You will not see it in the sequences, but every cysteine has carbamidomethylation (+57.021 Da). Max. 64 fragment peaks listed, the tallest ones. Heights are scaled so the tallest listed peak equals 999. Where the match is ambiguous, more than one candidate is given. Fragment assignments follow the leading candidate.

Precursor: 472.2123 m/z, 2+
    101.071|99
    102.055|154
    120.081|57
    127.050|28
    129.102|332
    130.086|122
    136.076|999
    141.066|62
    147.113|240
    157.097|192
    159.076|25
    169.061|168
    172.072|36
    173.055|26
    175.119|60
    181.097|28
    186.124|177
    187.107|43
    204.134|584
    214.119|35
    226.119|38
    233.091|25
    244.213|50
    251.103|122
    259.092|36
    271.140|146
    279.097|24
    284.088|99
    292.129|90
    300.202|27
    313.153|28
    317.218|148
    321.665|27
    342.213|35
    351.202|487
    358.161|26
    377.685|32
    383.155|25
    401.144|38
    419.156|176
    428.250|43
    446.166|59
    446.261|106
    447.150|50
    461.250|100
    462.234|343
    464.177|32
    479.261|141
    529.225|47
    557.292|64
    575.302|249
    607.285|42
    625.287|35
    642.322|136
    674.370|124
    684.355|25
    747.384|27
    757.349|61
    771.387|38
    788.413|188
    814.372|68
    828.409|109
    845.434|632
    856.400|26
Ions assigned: {"imm. Y": 136.076, "y2": 204.134, "y3": 351.202, "y4-NH3": 462.234, "y1-H2O": 129.102, "y1": 147.113, "y2-H2O": 186.124, "b2-H2O": 169.061, "a1": 102.055, "y4": 479.261, "y5": 642.322, "int. DY-CO": 251.103, "y1-NH3": 130.086, "y4-H2O": 461.250, "imm. Q": 101.071, "b3-H2O": 284.088, "int. YQ": 292.129, "y7": 814.372, "y6": 757.349, "imm. F": 120.081, "b4-H2O": 447.150, "y2-NH3": 187.107, "int. GDYQ": 464.177, "y5-NH3++": 313.153, "y5++": 321.665, "int. GD": 173.055, "a2": 159.076, "int. DY": 279.097}
ID: EGDYQFGK
ID confidence: 99%
Not ruled out: none close
PTMs: none; Chemical formula: C42H58N10O15; Calculated mass: 942.4083 Da; Precursor error: +1.8 ppm; Matched intensity: 61%; Bonds covered: 7 of 7; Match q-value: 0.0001; Observed mass: 942.410 Da; Stretches of unproven order: none
Likely co-fragmented peptide: VGNVEELGK [z=2] - b2 157.097, b3 271.140, y3 317.218, y4 446.261, y5 575.302, y6 674.370, y7 788.413, y8 845.434

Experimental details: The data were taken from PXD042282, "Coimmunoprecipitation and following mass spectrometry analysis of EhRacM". The sample analysed here came from Entamoeba histolytica HM-1:IMSS. Sample conditions: strain: HM-1:IMSS; material: trophozoites; genotype: HA-EhRacM overexpression; treatment: DSP crosslinking; medium: BIS medium; extract: anti-HA co-immunoprecipitation eluate. Proteolysis: trypsin. These spectra were measured on Orbitrap Fusion Lumos.